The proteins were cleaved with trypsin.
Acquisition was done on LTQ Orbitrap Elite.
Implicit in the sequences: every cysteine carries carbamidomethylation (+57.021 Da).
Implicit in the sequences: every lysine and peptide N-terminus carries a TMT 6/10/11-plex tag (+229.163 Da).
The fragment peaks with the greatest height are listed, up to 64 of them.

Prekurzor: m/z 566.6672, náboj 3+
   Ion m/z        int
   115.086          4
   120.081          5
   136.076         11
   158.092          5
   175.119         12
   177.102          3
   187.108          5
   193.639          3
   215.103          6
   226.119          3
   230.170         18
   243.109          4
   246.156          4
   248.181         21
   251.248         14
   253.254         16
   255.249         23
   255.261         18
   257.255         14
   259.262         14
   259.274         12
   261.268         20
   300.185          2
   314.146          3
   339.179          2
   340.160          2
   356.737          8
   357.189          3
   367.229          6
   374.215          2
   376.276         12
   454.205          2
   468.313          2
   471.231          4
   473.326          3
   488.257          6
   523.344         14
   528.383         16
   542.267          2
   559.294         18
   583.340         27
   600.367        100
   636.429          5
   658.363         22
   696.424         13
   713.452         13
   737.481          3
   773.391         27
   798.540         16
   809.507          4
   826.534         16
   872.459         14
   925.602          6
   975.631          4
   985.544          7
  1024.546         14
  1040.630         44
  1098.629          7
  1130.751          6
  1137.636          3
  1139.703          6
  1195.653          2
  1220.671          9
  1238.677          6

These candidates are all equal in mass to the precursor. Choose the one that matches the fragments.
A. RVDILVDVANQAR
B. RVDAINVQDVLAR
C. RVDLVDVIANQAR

A, which is RVDILVDVANQAR.

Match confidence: 99%
Interpreted peaks: {"y1 +R": 175.119, "y2 +A": 246.156, "y3 +Q": 374.215, "y4 +N": 488.257, "y5 +A": 559.294, "y6 +V": 658.363, "y7 +D": 773.391, "y8 +V": 872.459, "y9 +L": 985.544, "y10 +I": 1098.629, "b1^2 +R": 193.639, "b3 +VD": 600.367, "b4 +I": 713.452, "b5 +L": 826.534, "b6 +V": 925.602, "b7 +D": 1040.630, "b8 +V": 1139.703, "y1-NH3": 158.092, "y3-NH3": 357.189, "y4-NH3": 471.231, "y5-NH3": 542.267, "y11-H2O": 1195.653, "b2-NH3": 468.313, "b3-NH3": 583.340, "b4-NH3": 696.424, "b5-NH3": 809.507, "a5": 798.540, "int VD-CO": 187.108, "int VD": 215.103, "int NQ": 243.109, "int ANQ": 314.146, "whole tag": 230.170}